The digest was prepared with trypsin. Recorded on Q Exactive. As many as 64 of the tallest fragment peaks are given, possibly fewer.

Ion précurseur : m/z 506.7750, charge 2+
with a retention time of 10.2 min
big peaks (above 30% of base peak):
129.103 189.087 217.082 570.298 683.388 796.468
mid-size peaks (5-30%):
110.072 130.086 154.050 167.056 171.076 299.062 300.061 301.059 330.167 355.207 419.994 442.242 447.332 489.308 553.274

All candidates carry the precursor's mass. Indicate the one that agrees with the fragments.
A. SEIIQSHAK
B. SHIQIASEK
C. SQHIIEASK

A = SEIIQSHAK.

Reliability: 99%
Labelled peaks:
110.072  H immonium
129.103  y1-H2O
130.086  y1-NH3
189.087  a2
217.082  b2
330.167  b3
355.207  y3
442.242  y4
553.274  y5-NH3
570.298  y5
683.388  y6
796.468  y7